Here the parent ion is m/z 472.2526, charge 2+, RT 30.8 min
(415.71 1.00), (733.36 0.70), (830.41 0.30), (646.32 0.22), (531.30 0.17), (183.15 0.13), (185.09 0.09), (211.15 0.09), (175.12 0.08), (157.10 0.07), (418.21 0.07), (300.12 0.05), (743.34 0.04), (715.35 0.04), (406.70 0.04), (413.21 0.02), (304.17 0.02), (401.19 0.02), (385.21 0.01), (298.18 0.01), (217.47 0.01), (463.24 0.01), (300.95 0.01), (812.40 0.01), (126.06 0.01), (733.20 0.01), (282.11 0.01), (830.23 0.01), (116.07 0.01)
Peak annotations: 157.10 (internal-PS-CO); 175.12 (y1); 183.15 (a2); 185.09 (internal-PS); 211.15 (b2); 282.11 (internal-PSD-H2O); 298.18 (b3); 300.12 (internal-PSD); 304.17 (y2); 385.21 (a4); 401.19 (y3-NH3); 406.70 (y7-H2O++); 413.21 (b4); 415.71 (y7++); 418.21 (y3); 463.24 (p-H2O++); 531.30 (y4); 646.32 (y5); 715.35 (y6-H2O); 733.36 (y6); 812.40 (y7-H2O); 830.41 (y7)
Ranking: {"LPSDINER": "99%"}
PTMs: none
Calculated monoisotopic mass: 942.4771 Da
Explained intensity: 97%
Bonds covered: 7 of 7
Source protein: Uracil phosphoribosyltransferase (upp, A0A2R7ZYI6)
Observed mass: 942.491 Da

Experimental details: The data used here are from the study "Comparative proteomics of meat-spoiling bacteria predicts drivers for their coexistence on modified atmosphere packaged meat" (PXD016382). The sample: material: bacterial cells; medium: meat simulation medium; time: exponential growth phase. Proteins were subjected to digestion with trypsin. Instrument used: Q Exactive HF-X. Fragmentation used: HCD.